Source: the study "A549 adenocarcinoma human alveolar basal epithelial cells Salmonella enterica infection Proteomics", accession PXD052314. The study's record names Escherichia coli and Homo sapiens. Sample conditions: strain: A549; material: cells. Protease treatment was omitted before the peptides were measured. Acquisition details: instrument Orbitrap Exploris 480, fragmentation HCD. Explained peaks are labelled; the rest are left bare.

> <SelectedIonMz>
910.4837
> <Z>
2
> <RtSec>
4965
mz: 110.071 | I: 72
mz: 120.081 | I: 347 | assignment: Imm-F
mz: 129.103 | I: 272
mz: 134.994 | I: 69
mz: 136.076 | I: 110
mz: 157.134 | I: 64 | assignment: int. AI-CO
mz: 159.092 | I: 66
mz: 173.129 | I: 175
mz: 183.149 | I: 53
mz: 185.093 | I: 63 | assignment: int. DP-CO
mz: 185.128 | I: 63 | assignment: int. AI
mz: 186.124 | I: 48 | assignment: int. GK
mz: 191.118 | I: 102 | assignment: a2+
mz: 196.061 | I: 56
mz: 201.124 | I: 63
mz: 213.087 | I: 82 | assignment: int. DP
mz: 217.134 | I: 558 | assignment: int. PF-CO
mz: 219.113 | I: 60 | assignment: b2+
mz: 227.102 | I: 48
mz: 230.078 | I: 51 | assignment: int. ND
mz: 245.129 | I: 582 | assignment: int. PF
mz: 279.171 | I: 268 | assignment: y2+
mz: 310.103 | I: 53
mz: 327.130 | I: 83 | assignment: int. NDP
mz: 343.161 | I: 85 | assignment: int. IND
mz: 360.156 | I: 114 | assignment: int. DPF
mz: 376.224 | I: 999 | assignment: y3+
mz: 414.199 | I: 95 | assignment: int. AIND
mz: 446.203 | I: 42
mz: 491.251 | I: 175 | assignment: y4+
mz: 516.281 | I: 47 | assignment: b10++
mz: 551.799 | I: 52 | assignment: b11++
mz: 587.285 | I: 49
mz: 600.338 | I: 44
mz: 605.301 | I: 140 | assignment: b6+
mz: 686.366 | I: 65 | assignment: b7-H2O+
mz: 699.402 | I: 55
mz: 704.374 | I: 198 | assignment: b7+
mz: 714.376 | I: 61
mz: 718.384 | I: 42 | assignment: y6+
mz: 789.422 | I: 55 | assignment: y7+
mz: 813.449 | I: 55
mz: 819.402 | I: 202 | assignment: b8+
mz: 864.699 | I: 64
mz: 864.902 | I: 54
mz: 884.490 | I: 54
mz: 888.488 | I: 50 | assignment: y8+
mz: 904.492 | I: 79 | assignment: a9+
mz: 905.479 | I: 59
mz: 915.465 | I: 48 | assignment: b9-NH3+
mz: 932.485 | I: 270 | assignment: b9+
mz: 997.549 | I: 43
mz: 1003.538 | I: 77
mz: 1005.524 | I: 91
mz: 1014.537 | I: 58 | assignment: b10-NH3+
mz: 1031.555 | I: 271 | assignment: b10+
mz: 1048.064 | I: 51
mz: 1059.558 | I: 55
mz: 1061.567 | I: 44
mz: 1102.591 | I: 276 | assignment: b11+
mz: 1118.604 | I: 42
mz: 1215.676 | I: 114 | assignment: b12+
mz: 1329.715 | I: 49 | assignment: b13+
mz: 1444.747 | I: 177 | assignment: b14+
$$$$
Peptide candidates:
* AFNSGKVDIVAINDPFI, secure, 99%
PTMs: none | Chemical formula: C84H130N20O25 | Explained intensity: 75% | Bonds covered: 11 of 16 | Order not fixed by the main ion series: A1-F2, N3-K6, F16-I17